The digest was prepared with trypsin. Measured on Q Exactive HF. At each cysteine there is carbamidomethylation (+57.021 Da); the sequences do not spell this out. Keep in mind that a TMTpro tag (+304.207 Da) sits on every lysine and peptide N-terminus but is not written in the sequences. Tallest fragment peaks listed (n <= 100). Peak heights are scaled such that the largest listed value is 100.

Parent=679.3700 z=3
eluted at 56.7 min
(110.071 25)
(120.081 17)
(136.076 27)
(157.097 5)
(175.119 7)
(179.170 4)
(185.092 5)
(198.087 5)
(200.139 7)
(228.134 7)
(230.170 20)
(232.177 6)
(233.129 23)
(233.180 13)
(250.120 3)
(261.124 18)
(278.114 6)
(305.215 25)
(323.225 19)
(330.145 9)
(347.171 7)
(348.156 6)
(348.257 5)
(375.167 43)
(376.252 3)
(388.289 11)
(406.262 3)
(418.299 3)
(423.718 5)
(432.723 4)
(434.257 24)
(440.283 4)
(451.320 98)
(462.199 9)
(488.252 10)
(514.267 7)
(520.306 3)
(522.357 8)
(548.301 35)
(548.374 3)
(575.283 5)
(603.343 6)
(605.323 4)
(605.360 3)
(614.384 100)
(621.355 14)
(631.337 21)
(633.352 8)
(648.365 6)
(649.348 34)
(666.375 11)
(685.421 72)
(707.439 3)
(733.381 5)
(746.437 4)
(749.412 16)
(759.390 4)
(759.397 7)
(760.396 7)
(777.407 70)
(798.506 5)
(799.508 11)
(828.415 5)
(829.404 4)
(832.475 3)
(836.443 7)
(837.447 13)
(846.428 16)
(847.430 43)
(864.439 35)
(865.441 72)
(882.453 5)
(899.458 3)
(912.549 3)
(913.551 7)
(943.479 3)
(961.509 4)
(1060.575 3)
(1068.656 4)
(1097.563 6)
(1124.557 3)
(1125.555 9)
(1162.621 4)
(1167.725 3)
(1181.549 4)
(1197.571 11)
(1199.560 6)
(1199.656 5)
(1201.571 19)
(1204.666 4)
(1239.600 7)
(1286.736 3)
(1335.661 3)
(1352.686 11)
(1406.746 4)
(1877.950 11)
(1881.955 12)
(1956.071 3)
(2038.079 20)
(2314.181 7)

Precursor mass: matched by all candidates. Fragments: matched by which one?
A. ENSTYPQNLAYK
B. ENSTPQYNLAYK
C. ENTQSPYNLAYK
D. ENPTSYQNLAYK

Best fit: C
b and y ions matched: 9 for A, 9 for B, 11 for C and 8 for D.

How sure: 99%
Ion assignments: Imm-Y 136.076; int SP-CO 157.097; int SP 185.092; int NL-CO 200.139; int NL 228.134; int PY-CO 233.129; int YN-CO 250.120; int PY 261.124; int YN 278.114; whole tag 305.215; int SPY-H2O 330.145; int SPY 348.156; int PYN 375.167; a1 406.262; b1 434.257; y1 451.320; int SPYN 462.199; int PYNL 488.252; a2 520.306; b2 548.301; y2 614.384; a3 621.355; b3-H2O 631.337; b3 649.348; y3 685.421; a4 749.412; b4-H2O 759.397; b4 777.407; y4 798.506; a5 836.443; b5-H2O 846.428; b5 864.439; y5 912.549; b6-H2O 943.479; b7 1124.557